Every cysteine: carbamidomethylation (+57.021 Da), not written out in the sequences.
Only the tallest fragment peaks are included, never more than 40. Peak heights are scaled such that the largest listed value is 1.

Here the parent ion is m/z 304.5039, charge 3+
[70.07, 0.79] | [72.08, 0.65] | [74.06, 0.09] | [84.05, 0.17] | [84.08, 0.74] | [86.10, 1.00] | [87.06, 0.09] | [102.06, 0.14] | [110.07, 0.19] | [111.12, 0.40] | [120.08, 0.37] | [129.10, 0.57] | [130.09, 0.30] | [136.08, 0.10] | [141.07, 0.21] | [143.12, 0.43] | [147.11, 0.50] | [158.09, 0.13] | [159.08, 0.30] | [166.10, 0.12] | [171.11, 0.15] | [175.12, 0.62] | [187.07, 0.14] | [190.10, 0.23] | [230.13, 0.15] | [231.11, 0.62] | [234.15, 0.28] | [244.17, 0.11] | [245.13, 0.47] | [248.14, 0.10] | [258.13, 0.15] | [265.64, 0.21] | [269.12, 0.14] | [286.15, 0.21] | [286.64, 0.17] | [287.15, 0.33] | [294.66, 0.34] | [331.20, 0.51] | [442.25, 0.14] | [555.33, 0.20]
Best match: GEAVLGTHK
Match confidence: almost certain
Elemental formula: C39H66N12O13 | Calculated mass: 910.4872 Da | Precursor error: +2.9 ppm | Matched intensity: 41% | Bonds covered: 4 of 8 | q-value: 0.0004 | From protein: Nucleolar and spindle-associated protein 1 (NUSAP1, Q9BXS6) | Species: Homo sapiens | Observed mass: 910.490 Da | Stretches of unproven order: G1-E2, A3-V4, G6-H8
Identified fragments: 72.08 [immonium V], 74.06 [y1++], 84.05 [immonium E-H2O], 84.08 [immonium K-NH3], 86.10 [immonium L/I], 102.06 [immonium E], 110.07 [immonium H], 129.10 [y1-H2O+], 130.09 [y1-NH3+], 147.11 [y1+], 159.08 [a2+], 187.07 [b2+], 442.25 [y4+], 555.33 [y5+]

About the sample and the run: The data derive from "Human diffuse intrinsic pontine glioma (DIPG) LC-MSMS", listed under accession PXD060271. Species of origin: Homo sapiens. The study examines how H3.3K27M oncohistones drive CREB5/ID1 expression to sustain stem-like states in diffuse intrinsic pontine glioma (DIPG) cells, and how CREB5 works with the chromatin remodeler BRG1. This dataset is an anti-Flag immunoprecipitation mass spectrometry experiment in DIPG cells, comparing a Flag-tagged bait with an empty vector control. The digesting enzyme was trypsin. The fragmentation method was HCD, and the measurements were made on Q Exactive HF.